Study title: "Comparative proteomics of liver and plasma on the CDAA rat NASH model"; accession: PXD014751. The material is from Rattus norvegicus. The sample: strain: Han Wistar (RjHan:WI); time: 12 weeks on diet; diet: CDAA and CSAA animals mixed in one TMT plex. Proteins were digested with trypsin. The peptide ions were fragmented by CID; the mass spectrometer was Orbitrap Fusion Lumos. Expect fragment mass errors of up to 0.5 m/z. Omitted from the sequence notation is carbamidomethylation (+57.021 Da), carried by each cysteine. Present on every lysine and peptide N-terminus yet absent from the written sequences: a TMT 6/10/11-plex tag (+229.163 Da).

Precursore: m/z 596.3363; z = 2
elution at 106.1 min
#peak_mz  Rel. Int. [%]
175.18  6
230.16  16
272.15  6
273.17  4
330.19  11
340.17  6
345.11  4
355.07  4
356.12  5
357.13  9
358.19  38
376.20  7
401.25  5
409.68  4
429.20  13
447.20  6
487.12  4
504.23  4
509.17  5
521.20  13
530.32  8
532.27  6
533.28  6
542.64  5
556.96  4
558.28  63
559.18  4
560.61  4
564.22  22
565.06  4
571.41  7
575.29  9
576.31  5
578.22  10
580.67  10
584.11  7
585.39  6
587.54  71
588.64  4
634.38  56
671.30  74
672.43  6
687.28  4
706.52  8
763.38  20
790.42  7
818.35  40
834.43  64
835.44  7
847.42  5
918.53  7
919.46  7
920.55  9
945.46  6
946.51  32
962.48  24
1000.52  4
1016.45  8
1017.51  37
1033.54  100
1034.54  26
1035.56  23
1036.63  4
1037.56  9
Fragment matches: 175.18 -> y1 +R; 521.20 -> y4 +FQA; 634.38 -> y5 +I; 763.38 -> y6 +E; 834.43 -> y7 +A; 358.19 -> b1 +Q; 429.20 -> b2 +A; 558.28 -> b3 +E; 671.30 -> b4 +I; 818.35 -> b5 +F; 946.51 -> b6 +Q; 1017.51 -> b7 +A; 356.12 -> y3-H2O; 357.13 -> y3-NH3; 504.23 -> y4-NH3; 1000.52 -> b7-NH3; 330.19 -> a1; 401.25 -> a2; 530.32 -> a3; 790.42 -> a5; 918.53 -> a6; 587.54 -> p-H2O++; 559.18 -> b3 isotope; 672.43 -> b4 isotope; 835.44 -> y7 isotope
Match: QAEIFQAR
Est. probability: 99%
Modifications: only the fixed ones
Calculated monoisotopic mass: 1190.6611 Da
Share of listed intensity explained: 60%
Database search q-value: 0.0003
Precursor neutral mass: 1190.658 Da
Specificity: one end was not made by the enzyme
Order taken from the database: none